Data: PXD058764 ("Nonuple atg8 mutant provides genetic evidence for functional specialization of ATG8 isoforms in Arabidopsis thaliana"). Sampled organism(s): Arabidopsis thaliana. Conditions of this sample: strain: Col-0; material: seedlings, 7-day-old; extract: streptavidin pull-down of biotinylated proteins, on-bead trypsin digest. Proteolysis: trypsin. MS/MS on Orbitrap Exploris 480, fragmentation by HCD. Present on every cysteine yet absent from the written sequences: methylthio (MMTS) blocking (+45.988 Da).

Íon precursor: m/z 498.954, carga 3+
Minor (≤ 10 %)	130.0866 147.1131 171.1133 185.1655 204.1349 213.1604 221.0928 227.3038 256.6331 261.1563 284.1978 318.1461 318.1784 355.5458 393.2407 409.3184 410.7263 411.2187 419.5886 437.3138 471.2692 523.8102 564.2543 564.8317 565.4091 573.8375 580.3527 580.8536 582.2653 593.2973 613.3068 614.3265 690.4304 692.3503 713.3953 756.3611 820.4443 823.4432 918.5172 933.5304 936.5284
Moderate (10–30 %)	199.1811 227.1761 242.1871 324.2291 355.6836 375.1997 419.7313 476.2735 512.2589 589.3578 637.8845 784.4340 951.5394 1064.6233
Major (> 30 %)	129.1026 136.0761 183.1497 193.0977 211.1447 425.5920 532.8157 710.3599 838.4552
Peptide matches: {"GYPIIIKPTHGGGGK": 0.99}
Formula: C69H111N19O18
Monoisotopic mass: 1493.8354 Da
Matched intensity: 92%
Cleavages seen: 13 of 14
Specificity: one end was not made by the enzyme
Order taken from the database: G1-Y2
Fragment assignments:
y1: 147.1131
y2: 204.1349
y3: 261.1563
y4: 318.1784
y5: 375.1997
y6: 512.2589
y6²⁺: 256.6331
y7: 613.3068
y8: 710.3599
y8²⁺: 355.6836
y9: 838.4552
y9²⁺: 419.7313
y10: 951.5394
y10²⁺: 476.2735
y11: 1064.6233
y11²⁺: 532.8157
y12²⁺: 589.3578
y12³⁺: 393.2407
y13²⁺: 637.8845
y13³⁺: 425.5920
b2: 221.0928
b3: 318.1461
y1-H2O: 129.1026
y1-NH3: 130.0866
y8-H2O: 692.3503
y9-H2O: 820.4443
y9-H2O²⁺: 410.7263
y9-NH3²⁺: 411.2187
y10-H2O: 933.5304
y11-H2O²⁺: 523.8102
y12-H2O²⁺: 580.3527
a2: 193.0977
internal PI-CO: 183.1497
internal II-CO: 199.1811
internal PI: 211.1447
internal II: 227.1761
internal IK: 242.1871
internal PII: 324.2291
internal PIII: 437.3138
internal PIIIK: 565.4091
imm Y: 136.0761
y12-H2O²⁺ isotope: 580.8536